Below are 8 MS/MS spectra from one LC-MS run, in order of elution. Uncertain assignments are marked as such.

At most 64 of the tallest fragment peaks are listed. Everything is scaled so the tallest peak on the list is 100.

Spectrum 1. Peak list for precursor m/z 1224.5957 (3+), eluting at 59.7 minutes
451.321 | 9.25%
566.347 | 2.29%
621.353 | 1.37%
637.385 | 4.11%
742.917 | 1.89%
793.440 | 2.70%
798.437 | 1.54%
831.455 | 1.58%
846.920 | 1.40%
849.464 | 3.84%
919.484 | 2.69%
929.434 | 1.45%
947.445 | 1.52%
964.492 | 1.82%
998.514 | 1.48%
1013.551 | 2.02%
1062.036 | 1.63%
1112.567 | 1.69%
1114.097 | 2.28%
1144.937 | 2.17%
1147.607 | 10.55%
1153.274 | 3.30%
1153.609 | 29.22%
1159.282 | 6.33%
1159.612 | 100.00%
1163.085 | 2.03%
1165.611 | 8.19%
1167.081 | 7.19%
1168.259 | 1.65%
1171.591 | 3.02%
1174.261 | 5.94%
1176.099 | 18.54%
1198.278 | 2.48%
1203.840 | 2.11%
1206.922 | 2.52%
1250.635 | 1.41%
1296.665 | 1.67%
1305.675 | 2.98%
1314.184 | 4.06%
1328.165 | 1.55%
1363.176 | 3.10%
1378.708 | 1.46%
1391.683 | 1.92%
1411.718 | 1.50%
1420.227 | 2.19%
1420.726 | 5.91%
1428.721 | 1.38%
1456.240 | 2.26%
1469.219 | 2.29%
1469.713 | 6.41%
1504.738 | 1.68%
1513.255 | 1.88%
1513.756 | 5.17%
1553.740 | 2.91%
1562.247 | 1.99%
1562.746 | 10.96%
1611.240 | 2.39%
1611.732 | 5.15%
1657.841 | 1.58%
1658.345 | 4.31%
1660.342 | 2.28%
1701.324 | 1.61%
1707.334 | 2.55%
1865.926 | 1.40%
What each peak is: 451.321 (y1), 566.347 (y2), 621.353 (b4), 637.385 (y3), 793.440 (b6), 846.920 (y9-NH3++), 849.464 (y5-H3PO4), 919.484 (b8-H3PO4), 929.434 (y5-H2O), 947.445 (y5), 964.492 (y6-H3PO4), 1062.036 (y14++), 1112.567 (y15++), 1114.097 (y16-H3PO4++), 1163.085 (y16++), 1296.665 (b22-H2O++), 1305.675 (b22++), 1314.184 (b23-H3PO4++), 1328.165 (y20++), 1363.176 (b23++), 1378.708 (b24-H3PO4++), 1469.219 (b25-H3PO4++), 1469.713 (b25-H3PO4++ isotope), 1504.738 (b26-H3PO4++), 1553.740 (b26++), 1562.247 (b27-H3PO4++), 1611.240 (b27++), 1611.732 (y26-NH3++)
Rank 1: (tmtpro)-GASTTAGS(ph)TTGATTGAN(deam)AVQSK(tmtpro)DET(ph)ADK(tmtpro)
Estimated probability: 70%
Not ruled out: (tmtpro)-GASTTAGS(ph)TTGATTGANAVQ(deam)SK(tmtpro)DET(ph)ADK(tmtpro), 20%
Source protein: Knob-associated histidine-rich protein (PF3D7_0202000, Q9TY99)
Protein's organism: Plasmodium falciparum

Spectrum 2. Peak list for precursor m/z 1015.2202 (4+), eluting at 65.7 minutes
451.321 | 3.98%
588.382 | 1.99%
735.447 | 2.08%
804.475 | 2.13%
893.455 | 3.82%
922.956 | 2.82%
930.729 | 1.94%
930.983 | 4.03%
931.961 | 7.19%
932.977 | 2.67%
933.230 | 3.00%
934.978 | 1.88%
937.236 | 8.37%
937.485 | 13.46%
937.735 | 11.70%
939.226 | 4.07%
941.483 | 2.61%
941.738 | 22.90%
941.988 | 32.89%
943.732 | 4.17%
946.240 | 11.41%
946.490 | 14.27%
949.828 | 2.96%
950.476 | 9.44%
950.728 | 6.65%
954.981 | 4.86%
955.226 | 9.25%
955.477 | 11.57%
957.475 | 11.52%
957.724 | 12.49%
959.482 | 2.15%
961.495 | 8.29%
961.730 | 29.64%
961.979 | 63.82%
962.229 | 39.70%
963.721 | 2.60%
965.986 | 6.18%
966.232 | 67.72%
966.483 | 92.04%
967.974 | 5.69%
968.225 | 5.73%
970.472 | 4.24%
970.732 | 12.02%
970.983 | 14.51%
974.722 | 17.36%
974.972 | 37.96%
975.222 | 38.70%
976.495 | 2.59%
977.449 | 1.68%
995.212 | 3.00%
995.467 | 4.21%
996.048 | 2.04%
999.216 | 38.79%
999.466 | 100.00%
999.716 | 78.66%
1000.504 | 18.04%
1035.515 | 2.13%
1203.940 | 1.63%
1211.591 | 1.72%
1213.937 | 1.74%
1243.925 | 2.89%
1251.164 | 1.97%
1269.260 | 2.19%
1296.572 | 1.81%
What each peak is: 451.321 (y1), 588.382 (y2), 735.447 (y3), 804.475 (y4-H3PO4), 893.455 (b10++), 1000.504 (b12++), 1251.164 (b14-H3PO4++), 1296.572 (b8)
Rank 1: (tmtpro)-ENENNNNYGK(tmtpro)VDS(ph)K(tmtpro)C(cam)S(ph)ETS(ph)FHK(tmtpro)
Estimated probability: 30%
Not ruled out: (tmtpro)-ENENNNNYGK(tmtpro)VDS(ph)K(tmtpro)C(cam)SET(ph)S(ph)FHK(tmtpro), 20%; (tmtpro)-ENENNNNYGK(tmtpro)VDSK(tmtpro)C(cam)S(ph)ET(ph)S(ph)FHK(tmtpro), 15%; (tmtpro)-ENENNNNYGK(tmtpro)VDS(ph)K(tmtpro)C(cam)S(ph)ET(ph)SFHK(tmtpro), 5%
The fragments leave the site open.

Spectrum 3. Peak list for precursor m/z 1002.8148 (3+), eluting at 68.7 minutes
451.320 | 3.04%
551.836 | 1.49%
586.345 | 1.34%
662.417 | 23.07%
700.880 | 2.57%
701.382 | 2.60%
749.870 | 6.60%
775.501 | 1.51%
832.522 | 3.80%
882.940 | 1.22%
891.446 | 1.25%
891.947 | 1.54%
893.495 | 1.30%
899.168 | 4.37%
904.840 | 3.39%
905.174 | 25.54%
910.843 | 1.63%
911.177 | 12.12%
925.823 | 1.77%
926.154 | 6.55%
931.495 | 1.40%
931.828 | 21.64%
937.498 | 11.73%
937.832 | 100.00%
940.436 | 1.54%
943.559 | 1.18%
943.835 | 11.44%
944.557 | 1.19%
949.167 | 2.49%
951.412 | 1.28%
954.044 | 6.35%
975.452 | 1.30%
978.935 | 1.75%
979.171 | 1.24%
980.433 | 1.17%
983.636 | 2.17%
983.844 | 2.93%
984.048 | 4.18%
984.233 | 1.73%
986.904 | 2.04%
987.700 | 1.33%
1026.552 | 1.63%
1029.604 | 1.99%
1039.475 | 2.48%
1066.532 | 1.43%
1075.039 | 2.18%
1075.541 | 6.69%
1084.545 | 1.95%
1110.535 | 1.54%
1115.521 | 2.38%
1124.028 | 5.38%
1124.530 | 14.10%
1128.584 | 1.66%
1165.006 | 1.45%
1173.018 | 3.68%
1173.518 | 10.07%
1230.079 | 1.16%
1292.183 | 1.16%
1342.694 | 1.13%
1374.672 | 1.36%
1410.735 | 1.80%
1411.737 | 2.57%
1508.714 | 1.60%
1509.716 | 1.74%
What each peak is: 451.320 (y1), 551.836 (b4++), 586.345 (b5-H3PO4++), 662.417 (y3), 700.880 (b7-H3PO4++), 701.382 (b7-H3PO4++ isotope), 749.870 (b7++), 775.501 (y4), 832.522 (y5), 891.446 (b10-H3PO4++), 891.947 (b10-H3PO4++ isotope), 940.436 (b10++), 943.559 (y6-NH3), 944.557 (y6-NH3 isotope), 1029.604 (y7-H3PO4), 1124.028 (b14-H3PO4++), 1124.530 (b14-H3PO4++ isotope), 1173.018 (b14++), 1173.518 (b14++ isotope), 1410.735 (y10-H3PO4), 1411.737 (y10-H3PO4 isotope), 1508.714 (y10), 1509.716 (y10 isotope)
Rank 1: (tmtpro)-NHK(tmtpro)NS(ph)NDS(ph)TLS(ph)QGLPNK(tmtpro)
Estimated probability: 70%
Not ruled out: (tmtpro)-NHK(tmtpro)NS(ph)NDST(ph)LS(ph)QGLPNK(tmtpro), 25%
The fragments leave the site open.
Source protein: 1-phosphatidylinositol 4-kinase (PF3D7_0509800, Q8I406)
Protein's organism: Plasmodium falciparum

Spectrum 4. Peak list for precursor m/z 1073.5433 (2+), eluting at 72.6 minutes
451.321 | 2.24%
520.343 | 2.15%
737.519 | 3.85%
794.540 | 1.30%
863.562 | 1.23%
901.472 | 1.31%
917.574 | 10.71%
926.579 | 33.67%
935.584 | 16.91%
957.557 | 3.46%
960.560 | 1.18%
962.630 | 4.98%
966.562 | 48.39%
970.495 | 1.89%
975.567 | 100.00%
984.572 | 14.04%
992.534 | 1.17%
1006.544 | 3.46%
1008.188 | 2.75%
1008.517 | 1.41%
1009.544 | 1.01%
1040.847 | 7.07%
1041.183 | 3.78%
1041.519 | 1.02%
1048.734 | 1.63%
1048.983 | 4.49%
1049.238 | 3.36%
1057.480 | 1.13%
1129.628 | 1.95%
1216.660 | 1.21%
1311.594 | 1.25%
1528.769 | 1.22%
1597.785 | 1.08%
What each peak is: 451.321 (y1), 520.343 (y2-H3PO4), 737.519 (b1), 794.540 (b2), 863.562 (b3-H3PO4), 901.472 (y5-H3PO4), 962.630 (b4-H3PO4), 1129.628 (b5-H2O), 1216.660 (b6-H3PO4), 1311.594 (y9-H3PO4), 1528.769 (b8), 1597.785 (b9-H3PO4)
Rank 1: (tmtpro)-K(tmtpro)GS(ph)VSS(ph)TIS(ph)K(tmtpro)
Estimated probability: 45%
Not ruled out: (tmtpro)-K(tmtpro)GS(ph)VS(ph)STIS(ph)K(tmtpro), 30%; (tmtpro)-K(tmtpro)GSVS(ph)S(ph)TIS(ph)K(tmtpro), 10%
The fragments leave the site open.
Source protein: Peroxiredoxin (PF3D7_1027300, Q8IJD0)
Protein's organism: Plasmodium falciparum

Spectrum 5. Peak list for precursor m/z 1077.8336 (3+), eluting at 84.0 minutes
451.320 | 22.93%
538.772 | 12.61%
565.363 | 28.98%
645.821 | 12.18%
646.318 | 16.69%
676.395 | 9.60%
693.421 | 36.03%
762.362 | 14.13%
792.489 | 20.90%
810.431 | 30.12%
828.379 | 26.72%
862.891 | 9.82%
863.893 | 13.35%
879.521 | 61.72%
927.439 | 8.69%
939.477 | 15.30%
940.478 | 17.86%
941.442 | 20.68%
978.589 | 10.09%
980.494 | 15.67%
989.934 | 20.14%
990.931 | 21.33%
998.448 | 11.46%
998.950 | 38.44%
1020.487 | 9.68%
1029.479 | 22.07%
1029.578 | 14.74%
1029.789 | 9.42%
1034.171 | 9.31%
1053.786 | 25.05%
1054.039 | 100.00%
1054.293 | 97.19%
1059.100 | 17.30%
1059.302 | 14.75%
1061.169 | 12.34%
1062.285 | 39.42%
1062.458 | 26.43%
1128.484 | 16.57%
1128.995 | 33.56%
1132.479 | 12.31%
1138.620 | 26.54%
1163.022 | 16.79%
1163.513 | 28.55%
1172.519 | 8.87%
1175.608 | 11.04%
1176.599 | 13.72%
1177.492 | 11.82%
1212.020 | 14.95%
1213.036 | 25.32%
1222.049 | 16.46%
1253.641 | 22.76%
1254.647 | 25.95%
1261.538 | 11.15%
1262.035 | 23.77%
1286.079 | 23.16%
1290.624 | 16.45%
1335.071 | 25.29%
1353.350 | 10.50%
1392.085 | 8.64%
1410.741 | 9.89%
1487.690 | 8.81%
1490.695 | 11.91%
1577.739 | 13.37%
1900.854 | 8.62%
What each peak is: 451.320 (y1), 565.363 (y2), 676.395 (y3-NH3), 693.421 (y3), 792.489 (y4), 879.521 (y5), 978.589 (y6), 1138.620 (y7), 1253.641 (y8), 1254.647 (y8 isotope), 1286.079 (y20++)
Rank 1: (tmtpro)-LY(ph)N(deam)NEHVDSYDSGVDC(cam)VSVQNK(tmtpro)
Estimated probability: 25%
Not ruled out: (tmtpro)-LY(ph)NN(deam)EHVDSYDSGVDC(cam)VSVQNK(tmtpro), 20%; (tmtpro)-LYNNEHVDSYDS(ph)GVDC(cam)VSVQNK(tmtpro) via the M+1 peak, 15%; (tmtpro)-LY(ph)NNEHVDSYDSGVDC(cam)VSVQNK(tmtpro) via the M+1 peak, 10%

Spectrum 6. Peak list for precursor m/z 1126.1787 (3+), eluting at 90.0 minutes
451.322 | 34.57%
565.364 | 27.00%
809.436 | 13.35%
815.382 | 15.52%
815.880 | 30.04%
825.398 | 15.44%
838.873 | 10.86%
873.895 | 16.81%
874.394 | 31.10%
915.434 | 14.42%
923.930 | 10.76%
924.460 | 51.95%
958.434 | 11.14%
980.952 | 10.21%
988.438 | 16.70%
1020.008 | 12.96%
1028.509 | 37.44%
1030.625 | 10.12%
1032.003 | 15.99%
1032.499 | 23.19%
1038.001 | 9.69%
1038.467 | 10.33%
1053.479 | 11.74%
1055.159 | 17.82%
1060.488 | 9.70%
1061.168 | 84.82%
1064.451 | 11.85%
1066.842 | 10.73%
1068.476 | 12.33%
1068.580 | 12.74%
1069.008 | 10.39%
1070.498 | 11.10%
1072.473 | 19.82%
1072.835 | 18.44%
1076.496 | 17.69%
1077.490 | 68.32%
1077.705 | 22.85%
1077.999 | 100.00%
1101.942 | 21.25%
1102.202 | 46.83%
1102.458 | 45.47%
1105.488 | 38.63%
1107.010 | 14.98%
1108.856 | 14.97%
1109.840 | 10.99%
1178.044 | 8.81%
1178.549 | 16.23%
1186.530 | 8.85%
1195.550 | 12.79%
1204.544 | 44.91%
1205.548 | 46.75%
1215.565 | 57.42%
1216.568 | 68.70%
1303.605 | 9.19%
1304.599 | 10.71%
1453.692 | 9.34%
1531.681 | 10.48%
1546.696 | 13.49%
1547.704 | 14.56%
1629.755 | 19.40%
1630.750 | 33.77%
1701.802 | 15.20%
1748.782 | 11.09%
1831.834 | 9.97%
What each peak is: 451.322 (y1), 565.364 (y2), 809.436 (y4), 873.895 (y12++), 874.394 (y12++ isotope), 924.460 (y5), 988.438 (b6), 1032.003 (y16-H3PO4++), 1032.499 (y16-H3PO4++ isotope), 1072.473 (y16-NH3++), 1186.530 (y7-H2O), 1204.544 (y7), 1205.548 (y7 isotope), 1215.565 (b8), 1216.568 (b8 isotope), 1546.696 (y10), 1547.704 (y10 isotope), 1629.755 (b12), 1630.750 (b12 isotope)
Rank 1: (tmtpro)-M(ox)NGSDYNISNNVAEDNIS(ph)IDDENK(tmtpro) via the M+1 peak
Estimated probability: 85%
Source protein: Bifunctional glucose-6-phosphate 1-dehydrogenase/6-phosphogluconolactonase (GluPho, Q8IKU0)
Protein's organism: Plasmodium falciparum

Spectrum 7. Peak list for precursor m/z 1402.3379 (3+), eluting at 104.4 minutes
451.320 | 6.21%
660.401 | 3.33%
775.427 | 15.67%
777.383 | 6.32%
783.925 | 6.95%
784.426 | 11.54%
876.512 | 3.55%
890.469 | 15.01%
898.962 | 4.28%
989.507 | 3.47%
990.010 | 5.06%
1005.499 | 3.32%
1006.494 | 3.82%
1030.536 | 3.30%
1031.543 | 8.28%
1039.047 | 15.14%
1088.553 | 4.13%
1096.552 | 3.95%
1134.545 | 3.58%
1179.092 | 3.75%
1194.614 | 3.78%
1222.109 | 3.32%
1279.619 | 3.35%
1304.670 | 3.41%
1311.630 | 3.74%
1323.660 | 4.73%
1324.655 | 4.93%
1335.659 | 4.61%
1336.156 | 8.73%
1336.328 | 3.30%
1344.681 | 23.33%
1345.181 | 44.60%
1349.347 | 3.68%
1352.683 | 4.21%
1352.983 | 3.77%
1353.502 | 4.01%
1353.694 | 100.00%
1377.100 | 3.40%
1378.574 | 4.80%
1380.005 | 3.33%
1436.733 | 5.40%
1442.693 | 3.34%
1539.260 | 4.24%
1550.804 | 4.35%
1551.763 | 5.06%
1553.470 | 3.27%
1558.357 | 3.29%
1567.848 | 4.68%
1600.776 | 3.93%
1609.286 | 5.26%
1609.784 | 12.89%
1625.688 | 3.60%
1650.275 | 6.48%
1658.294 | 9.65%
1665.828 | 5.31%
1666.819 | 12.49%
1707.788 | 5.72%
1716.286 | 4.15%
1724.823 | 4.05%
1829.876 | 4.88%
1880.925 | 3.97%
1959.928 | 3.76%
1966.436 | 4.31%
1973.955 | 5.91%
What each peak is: 660.401 (b3), 775.427 (b4), 777.383 (y7), 783.925 (y11++), 784.426 (y11++ isotope), 890.469 (y8), 989.507 (y15-H3PO4++), 990.010 (y15-H3PO4++ isotope), 1005.499 (y9), 1006.494 (y9 isotope), 1031.543 (b6), 1039.047 (y16-H3PO4++), 1096.552 (y17-H3PO4++), 1134.545 (y10), 1194.614 (b7), 1323.660 (b8), 1324.655 (b8 isotope), 1336.156 (y21-H3PO4++), 1436.733 (b9), 1551.763 (b10), 1600.776 (b21++), 1609.286 (b22-H3PO4++), 1609.784 (b22-H3PO4++ isotope), 1658.294 (b22++), 1665.828 (b11), 1666.819 (y26-H3PO4++), 1829.876 (y28++)
Rank 1: (tmtpro)-QNIDQQYEIN(deam)NSYDVIS(ph)NDK(tmtpro)EDISNNLSSR
Estimated probability: 40%
Not ruled out: (tmtpro)-QNIDQQYEINN(deam)SYDVIS(ph)NDK(tmtpro)EDISNNLSSR, 20%; (tmtpro)-QNIDQQYEINNSYDVIS(ph)NDK(tmtpro)EDISNNLSSR via the M+1 peak, 20%; (tmtpro)-QNIDQQYEINNSYDVIS(ph)N(deam)DK(tmtpro)EDISNNLSSR, 5%
A deamidated peptide is hard to tell from a heavier isotope of the unmodified one.
Source protein: Basal complex transmembrane protein 2 (PF3D7_0704100, C0H4K4)
Protein's organism: Plasmodium falciparum

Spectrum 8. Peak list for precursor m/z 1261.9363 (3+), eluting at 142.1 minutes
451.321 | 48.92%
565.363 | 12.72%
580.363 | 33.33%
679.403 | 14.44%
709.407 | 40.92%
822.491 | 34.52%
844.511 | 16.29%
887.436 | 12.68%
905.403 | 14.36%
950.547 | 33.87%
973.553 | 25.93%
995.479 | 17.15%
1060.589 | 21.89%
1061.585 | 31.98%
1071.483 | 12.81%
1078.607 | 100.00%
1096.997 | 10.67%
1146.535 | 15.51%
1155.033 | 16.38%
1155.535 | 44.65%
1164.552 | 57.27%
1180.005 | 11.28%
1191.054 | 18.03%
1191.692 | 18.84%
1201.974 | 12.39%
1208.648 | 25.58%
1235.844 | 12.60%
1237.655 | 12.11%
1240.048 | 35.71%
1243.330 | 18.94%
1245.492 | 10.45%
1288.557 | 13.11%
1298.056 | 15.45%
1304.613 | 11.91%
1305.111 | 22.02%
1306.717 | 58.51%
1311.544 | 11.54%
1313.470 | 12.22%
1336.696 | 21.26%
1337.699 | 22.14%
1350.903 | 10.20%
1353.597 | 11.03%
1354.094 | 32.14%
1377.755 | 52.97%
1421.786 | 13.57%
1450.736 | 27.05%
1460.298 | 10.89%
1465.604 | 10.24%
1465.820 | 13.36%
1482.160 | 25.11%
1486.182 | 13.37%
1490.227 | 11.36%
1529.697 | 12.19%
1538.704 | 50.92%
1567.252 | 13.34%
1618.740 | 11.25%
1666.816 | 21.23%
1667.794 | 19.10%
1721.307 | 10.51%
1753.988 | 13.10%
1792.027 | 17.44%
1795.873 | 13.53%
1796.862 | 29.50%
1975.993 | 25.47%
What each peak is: 451.321 (y1), 580.363 (y2), 709.407 (y3), 822.491 (y4), 844.511 (b5), 950.547 (y5), 973.553 (b6), 1060.589 (b7), 1061.585 (y6-NH3), 1078.607 (y6), 1191.692 (y7), 1306.717 (y8), 1336.696 (b9), 1337.699 (b9 isotope), 1353.597 (y20-H2O++), 1354.094 (y20-NH3++), 1377.755 (y9), 1450.736 (b10), 1486.182 (y23-H3PO4++), 1666.816 (b12), 1795.873 (b13)
Rank 1: (tmtpro)-PLSIEESFENSEES(ph)EESVADIQQLEEK(tmtpro)
Estimated probability: 50%
Not ruled out: (tmtpro)-PLSIEESFENSEESEES(ph)VADIQQLEEK(tmtpro), 45%
The fragments leave the site open.
Source protein: Calmodulin (PF3D7_1246400, Q8I4W8)
Protein's organism: Plasmodium falciparum

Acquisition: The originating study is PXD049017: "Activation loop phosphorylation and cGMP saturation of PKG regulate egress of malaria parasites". The origin of the sample is Plasmodium falciparum 3D7. Digestion: trypsin. The spectra come from Orbitrap Eclipse, and fragmentation was by CID.